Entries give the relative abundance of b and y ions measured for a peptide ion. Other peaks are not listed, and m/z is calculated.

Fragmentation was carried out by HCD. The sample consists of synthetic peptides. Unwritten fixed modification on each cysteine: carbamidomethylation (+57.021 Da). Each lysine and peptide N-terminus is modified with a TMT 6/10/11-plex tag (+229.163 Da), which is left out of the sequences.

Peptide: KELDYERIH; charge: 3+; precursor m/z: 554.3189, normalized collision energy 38
156.077 (rel. 999) <y1>
269.161 (rel. 90) <y2>
294.218 (rel. 100) <b1++>
358.739 (rel. 190) <b2++>
415.281 (rel. 70) <b3++>
425.262 (rel. 50) <y3>
472.794 (rel. 719) <b4++>
618.847 (rel. 280) <b6++>
696.898 (rel. 30) <b7++>
717.368 (rel. 200) <y5>
832.395 (rel. 50) <y6>
944.582 (rel. 30) <b4>
945.479 (rel. 40) <y7>
1074.521 (rel. 30) <y8>
1236.688 (rel. 20) <b6>

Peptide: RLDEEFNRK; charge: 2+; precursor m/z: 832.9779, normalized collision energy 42
376.276 (rel. 999) <y1>
386.271 (rel. 445) <b1>
499.355 (rel. 163) <b2>
526.290 (rel. 119) <y6++>
614.382 (rel. 869) <b3>
640.346 (rel. 87) <y8++>
793.488 (rel. 315) <y4>
922.531 (rel. 130) <y5>
1051.573 (rel. 532) <y6>
1133.579 (rel. 152) <b7>
1166.600 (rel. 130) <y7>
1279.684 (rel. 185) <y8>

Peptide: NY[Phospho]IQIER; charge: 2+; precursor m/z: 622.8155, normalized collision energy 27
175.119 (rel. 999) <y1>
304.162 (rel. 390) <y2>
344.213 (rel. 90) <b1>
417.246 (rel. 140) <y3>
545.304 (rel. 70) <y4>
587.243 (rel. 80) <b2>
658.388 (rel. 60) <y5>
700.327 (rel. 160) <b3>
828.385 (rel. 250) <b4>
901.418 (rel. 30) <y6>
941.469 (rel. 250) <b5>
1070.512 (rel. 420) <b6>

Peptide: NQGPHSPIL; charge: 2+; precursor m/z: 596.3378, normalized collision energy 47
132.102 (rel. 20) <y1>
245.186 (rel. 60) <y2>
342.239 (rel. 30) <y3>
344.213 (rel. 260) <b1>
360.706 (rel. 10) <y7++>
382.206 (rel. 140) <b5++>
425.722 (rel. 70) <b6++>
472.272 (rel. 310) <b2>
474.248 (rel. 40) <b7++>
529.293 (rel. 999) <b3>
626.346 (rel. 100) <b4>
763.405 (rel. 60) <b5>
850.437 (rel. 10) <b6>

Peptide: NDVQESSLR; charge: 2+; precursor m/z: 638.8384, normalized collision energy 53
175.119 (rel. 559) <y1>
288.203 (rel. 70) <y2>
344.213 (rel. 180) <b1>
375.235 (rel. 40) <y3>
459.240 (rel. 999) <b2>
462.267 (rel. 120) <y4>
558.308 (rel. 250) <b3>
591.310 (rel. 10) <y5>
686.367 (rel. 110) <b4>
719.368 (rel. 10) <y6>
815.410 (rel. 40) <b5>
818.437 (rel. 50) <y7>